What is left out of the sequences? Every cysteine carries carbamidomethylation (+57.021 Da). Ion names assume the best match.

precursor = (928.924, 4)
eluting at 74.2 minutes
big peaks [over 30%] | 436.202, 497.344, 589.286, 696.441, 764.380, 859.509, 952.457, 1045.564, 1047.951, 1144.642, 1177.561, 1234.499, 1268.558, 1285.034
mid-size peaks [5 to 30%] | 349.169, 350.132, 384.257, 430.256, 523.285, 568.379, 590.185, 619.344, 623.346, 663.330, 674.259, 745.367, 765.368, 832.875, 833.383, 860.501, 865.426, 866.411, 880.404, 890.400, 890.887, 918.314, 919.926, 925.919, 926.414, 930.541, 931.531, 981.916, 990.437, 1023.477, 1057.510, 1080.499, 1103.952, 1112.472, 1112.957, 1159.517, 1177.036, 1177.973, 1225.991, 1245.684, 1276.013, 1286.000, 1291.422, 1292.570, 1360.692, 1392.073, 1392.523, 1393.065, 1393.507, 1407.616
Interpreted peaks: y3 at 349.17, y4 at 436.20, y6 at 663.33, y7 at 764.38, y8 at 865.43, y9 at 952.46, y10 at 1023.48, y11 at 1080.50, y12 at 1177.56, y12++ at 589.29, y14 at 1407.62, y16++ at 832.88, y17++ at 890.40, y18++ at 925.92, y19++ at 990.44, y20++ at 1047.95, y21++ at 1112.47, y23++ at 1234.50, y24++ at 1285.03, y26++ at 1392.07, b4 at 384.26, b5 at 497.34, b6 at 568.38, b7 at 696.44, b8 at 859.51, b8++ at 430.26, b9 at 930.54, b10 at 1045.56, b10++ at 523.29, b11 at 1144.64, b12 at 1245.68, b12++ at 623.35, b13 at 1360.69, b14++ at 745.37, b23++ at 1268.56, y19-NH3++ at 981.92, y21-NH3++ at 1103.95, y23-NH3++ at 1225.99, y24-H2O++ at 1276.01, int YAD at 350.13, y16++ isotope at 833.38, y18++ isotope at 926.41
Sequences that fit:
- KAALLAQYADVTDEEDEADEKDDPGASTTNISSDK (high)
Modified residues: none
Elemental formula: C153H242N40O67
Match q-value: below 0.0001
Species: Cricetulus griseus
Precursor neutral mass: 3711.667 Da

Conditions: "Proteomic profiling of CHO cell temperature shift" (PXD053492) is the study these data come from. In terms of species, the sample is from Cricetulus griseus. Cells were lysed in RIPA buffer with sonication, then digested with trypsin by semi-automated SP3. Peptides were separated by nano C18 reversed-phase LC with a 150 min gradient and analysed by Orbitrap DDA (top 20 HCD) in positive mode. Proteins were cut into peptides with trypsin. Fragmentation by HCD; spectra measured on Orbitrap Eclipse.